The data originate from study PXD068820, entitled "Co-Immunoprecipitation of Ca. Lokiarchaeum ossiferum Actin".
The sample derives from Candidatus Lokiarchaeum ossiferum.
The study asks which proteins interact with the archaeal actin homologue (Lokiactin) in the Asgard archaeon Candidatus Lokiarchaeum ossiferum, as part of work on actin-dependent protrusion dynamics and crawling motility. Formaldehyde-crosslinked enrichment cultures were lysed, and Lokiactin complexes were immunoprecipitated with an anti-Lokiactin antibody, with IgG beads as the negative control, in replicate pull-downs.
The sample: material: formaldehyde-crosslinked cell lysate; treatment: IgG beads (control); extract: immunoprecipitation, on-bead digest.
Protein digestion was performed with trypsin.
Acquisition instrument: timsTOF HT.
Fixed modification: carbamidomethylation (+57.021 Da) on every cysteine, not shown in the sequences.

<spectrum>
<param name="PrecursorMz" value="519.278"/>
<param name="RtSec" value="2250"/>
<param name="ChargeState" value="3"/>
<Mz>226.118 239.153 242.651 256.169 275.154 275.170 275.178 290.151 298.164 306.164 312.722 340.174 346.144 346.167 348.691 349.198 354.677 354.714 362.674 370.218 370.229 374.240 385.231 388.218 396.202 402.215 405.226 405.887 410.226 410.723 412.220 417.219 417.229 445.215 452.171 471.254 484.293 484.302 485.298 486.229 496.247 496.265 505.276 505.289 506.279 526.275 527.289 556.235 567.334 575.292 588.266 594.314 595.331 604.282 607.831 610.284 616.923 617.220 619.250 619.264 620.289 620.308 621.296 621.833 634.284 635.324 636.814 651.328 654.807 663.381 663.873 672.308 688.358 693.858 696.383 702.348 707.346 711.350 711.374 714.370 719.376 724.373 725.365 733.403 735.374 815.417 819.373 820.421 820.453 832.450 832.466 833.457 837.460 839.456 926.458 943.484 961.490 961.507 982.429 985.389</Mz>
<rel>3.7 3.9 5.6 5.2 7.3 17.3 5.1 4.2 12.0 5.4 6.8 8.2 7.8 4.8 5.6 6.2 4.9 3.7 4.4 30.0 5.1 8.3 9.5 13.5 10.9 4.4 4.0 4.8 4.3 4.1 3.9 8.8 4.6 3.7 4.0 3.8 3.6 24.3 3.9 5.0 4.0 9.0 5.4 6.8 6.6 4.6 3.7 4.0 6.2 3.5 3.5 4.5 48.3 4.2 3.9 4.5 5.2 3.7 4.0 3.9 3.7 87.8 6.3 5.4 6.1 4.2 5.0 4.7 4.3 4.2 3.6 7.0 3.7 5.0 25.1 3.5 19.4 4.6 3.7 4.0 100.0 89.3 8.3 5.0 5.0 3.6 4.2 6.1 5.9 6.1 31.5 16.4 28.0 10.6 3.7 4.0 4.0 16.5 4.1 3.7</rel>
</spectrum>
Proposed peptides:
#1 VRNPQEIVDMVQK (0.99)
Formula: C66H114N20O21S; Theoretical neutral mass: 1554.8188 Da; Share of listed intensity explained: 58%; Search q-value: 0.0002; Residues whose order the peaks leave open: V1-N3, P4-Q5, Q12-K13
Fragment annotation: y2 +QK (275.170); y3 +V (374.240); y4 +M (505.276); y5 +D (620.308); y6 +V (719.376); y7 +I (832.466); y8 +E (961.507); b3 +VRN (370.218); b5 +PQ (595.331); b5++ (298.164); b6 +E (724.373); b7 +I (837.460); b9++ +VD (526.275); y6-NH3 (702.348); y7-NH3 (815.417); y8-H2O (943.484); b2-NH3 (239.153); b6-NH3 (707.346); b7-NH3 (820.421); b7-H2O++ (410.226); b7-NH3++ (410.723); a5 (567.334); a6 (696.383); PQ internal (226.118); VDM internal (346.144); RNPQ internal (496.265)